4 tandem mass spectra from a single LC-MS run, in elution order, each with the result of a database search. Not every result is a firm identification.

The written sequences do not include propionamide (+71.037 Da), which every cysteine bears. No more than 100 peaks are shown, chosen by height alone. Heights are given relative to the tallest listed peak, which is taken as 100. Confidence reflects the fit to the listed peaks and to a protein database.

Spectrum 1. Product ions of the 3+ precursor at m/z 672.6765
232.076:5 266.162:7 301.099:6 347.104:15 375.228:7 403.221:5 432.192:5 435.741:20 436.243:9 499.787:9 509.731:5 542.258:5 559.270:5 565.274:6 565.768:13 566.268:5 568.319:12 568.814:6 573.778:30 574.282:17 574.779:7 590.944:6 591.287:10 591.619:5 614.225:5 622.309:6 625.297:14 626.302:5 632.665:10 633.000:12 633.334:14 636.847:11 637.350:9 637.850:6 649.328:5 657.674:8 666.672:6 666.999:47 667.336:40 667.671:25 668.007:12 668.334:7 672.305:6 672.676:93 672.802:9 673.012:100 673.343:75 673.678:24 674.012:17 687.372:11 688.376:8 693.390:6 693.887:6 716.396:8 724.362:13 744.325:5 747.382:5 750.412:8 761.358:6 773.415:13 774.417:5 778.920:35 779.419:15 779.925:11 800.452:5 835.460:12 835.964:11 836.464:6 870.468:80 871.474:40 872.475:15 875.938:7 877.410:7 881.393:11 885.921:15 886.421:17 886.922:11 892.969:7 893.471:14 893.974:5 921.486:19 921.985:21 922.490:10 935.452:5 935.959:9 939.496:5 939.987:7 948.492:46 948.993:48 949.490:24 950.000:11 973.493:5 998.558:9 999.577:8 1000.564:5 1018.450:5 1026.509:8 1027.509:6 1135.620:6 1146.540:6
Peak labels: 375.23 [y3], 716.40 [y7], 773.42 [y8], 870.47 [y9], 435.74 [y9^2], 998.56 [y10], 499.79 [y10^2], 1135.62 [y11], 568.32 [y11^2], 636.85 [y12^2], 693.39 [y13^2], 750.41 [y14^2], 778.92 [y15^2], 835.46 [y16^2], 892.97 [y17^2], 921.49 [y18^2], 232.08 [b2], 347.10 [b3], 744.33 [b7], 881.39 [b8], 1018.45 [b9], 509.73 [b9^2], 1146.54 [b10], 573.78 [b10^2], 622.31 [b11^2], 885.92 [b17^2], 935.45 [b18^2], 614.23 [b6-17], 432.19 [b8-18^2], 565.27 [b10-17^2], 877.41 [b17-17^2], 666.67 [precursor-18^3], 667.00 [precursor-17^3], 672.68 [precursor^3], 266.16 [internal HK], 403.22 [internal HHK], 436.24 [y9^2 13C], 574.28 [b10^2 13C], 574.78 [b10^2 13C2], 637.35 [y12^2 13C], 637.85 [y12^2 13C2], 667.34 [precursor-17^3 13C], 667.67 [precursor-17^3 13C2], 668.01 [precursor-17^3 13C3], 673.01 [precursor^3 13C], 673.34 [precursor^3 13C2], 673.68 [precursor^3 13C3], 693.89 [y13^2 13C], 774.42 [y8 13C], 779.42 [y15^2 13C], 779.93 [y15^2 13C2], 835.96 [y16^2 13C], 836.46 [y16^2 13C2], 871.47 [y9 13C], 872.48 [y9 13C2], 886.42 [b17^2 13C], 886.92 [b17^2 13C2], 893.47 [y17^2 13C], 893.97 [y17^2 13C2], 921.99 [y18^2 13C], 922.49 [y18^2 13C2], 935.96 [b18^2 13C]
Sequence: CGS(fo)LGNIHHKPGGGQVEVK
Match probability: 0.90
Modified residues: formylation on S3
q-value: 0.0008
Neutral mass: 2015.008 Da
Order not fixed by the main ion series: G13-V16

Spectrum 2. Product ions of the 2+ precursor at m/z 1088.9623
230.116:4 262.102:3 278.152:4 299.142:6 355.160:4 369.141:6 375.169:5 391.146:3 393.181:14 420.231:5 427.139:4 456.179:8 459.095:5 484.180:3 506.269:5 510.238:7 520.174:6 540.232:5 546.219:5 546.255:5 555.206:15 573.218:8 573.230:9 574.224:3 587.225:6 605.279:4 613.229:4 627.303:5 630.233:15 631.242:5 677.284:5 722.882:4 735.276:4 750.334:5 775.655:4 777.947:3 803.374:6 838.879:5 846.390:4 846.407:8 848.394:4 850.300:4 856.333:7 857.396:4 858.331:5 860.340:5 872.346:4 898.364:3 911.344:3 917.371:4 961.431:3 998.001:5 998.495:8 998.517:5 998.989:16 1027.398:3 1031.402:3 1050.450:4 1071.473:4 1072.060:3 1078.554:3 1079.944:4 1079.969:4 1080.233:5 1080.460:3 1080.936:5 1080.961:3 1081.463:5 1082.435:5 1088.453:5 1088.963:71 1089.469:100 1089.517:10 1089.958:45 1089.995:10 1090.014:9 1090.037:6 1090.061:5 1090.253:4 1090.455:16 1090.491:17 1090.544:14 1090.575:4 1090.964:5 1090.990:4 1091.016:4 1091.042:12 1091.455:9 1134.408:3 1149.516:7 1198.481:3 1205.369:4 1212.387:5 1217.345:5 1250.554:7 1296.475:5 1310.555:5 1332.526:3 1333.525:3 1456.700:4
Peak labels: 278.15 [y2], 393.18 [y3], 506.27 [y4], 846.41 [y7], 961.43 [y8], 1149.52 [y10], 1250.55 [y11], 573.22 [b5], 630.23 [b6], 856.33 [b8], 375.17 [y3-18], 555.21 [b5-18], 1198.48 [b12-18], 1079.97 [precursor-18^2], 1088.96 [precursor^2], 355.16 [internal AGPE], 574.22 [b5 13C], 631.24 [b6 13C], 1089.47 [precursor^2 13C]
Sequence: EEN(deam)QAGPEATTSDPQDLDMK
Match probability: 0.80
Alternative assignments: EENQ(deam)AGPEATTSDPQDLDMK, probability 0.15
The site of the modification is ambiguous.
Neutral mass: 2175.910 Da

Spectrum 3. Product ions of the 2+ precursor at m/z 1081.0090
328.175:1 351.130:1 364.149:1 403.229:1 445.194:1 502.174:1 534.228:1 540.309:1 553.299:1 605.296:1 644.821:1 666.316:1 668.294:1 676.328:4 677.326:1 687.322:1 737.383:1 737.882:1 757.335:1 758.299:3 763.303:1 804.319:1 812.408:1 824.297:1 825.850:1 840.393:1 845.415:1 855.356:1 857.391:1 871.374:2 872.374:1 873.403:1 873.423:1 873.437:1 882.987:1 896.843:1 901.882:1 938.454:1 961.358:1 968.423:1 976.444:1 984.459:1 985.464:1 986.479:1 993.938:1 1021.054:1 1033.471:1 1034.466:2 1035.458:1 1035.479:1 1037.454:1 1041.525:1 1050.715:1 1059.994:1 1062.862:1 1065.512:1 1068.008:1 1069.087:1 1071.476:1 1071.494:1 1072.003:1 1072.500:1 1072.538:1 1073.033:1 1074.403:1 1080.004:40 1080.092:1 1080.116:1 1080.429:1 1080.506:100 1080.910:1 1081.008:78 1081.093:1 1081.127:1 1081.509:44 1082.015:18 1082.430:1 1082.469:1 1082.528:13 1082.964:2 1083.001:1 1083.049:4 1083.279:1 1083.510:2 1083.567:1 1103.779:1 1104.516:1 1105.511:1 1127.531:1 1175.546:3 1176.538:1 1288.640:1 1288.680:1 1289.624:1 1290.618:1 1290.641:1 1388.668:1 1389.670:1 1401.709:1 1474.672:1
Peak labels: no assignments
Sequence: none found
Neutral mass: 2160.003 Da

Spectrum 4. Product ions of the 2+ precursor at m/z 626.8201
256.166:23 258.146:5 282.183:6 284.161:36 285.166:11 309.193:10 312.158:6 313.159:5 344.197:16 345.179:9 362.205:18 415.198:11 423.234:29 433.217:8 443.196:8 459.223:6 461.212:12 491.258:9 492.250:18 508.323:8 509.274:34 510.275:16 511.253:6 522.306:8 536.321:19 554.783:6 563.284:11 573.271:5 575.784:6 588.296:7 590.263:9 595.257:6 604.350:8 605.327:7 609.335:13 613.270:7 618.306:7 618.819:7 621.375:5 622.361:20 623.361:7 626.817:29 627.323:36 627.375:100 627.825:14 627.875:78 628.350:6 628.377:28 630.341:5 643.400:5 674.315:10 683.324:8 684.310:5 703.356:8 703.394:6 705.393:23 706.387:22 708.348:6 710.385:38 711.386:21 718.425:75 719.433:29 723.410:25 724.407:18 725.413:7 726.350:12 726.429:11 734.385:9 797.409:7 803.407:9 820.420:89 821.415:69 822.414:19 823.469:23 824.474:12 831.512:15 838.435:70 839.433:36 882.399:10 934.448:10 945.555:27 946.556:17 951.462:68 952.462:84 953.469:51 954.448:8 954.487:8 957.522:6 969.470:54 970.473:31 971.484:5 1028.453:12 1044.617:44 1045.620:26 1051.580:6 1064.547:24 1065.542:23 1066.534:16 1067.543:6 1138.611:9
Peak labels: 362.21 [y3], 509.27 [y4], 622.36 [y5], 723.41 [y6], 820.42 [y7], 951.46 [y8], 1064.55 [y9], 433.22 [b4], 344.20 [y3-18], 345.18 [y3-17], 491.26 [y4-18], 492.25 [y4-17], 604.35 [y5-18], 605.33 [y5-17], 705.39 [y6-18], 706.39 [y6-17], 803.41 [y7-17], 934.45 [y8-17], 284.16 [b3-18], 415.20 [b4-18], 613.27 [b6-18], 726.35 [b7-18], 618.31 [precursor-17^2], 626.82 [precursor^2], 312.16 [internal D(-h2o)TL], 443.20 [internal TLMD(-h2o)], 459.22 [internal D(-h2o)TLF], 285.17 [b3-18 13C], 510.28 [y4 13C], 623.36 [y5 13C], 627.32 [precursor^2 13C], 627.83 [precursor^2 13C2], 1065.54 [y9 13C]
Sequence: STLMD(-h2o)TLFNTK
Match probability: 0.60
Alternative assignments: STLMDT(-h2o)LFNTK, probability 0.20; something unlisted, probability 0.20
The site of the modification is ambiguous.
Neutral mass: 1251.626 Da

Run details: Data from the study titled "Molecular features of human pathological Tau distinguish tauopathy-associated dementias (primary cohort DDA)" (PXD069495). The biological source of the sample is Homo sapiens. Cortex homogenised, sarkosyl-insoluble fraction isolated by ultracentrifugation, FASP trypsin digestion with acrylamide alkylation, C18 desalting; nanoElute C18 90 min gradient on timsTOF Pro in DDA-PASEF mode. Sample details: material: cerebral cortex; clinical group: chronic traumatic encephalopathy; extract: sarkosyl-insoluble fraction. Proteins were cut into peptides with trypsin. Acquisition instrument: timsTOF Pro.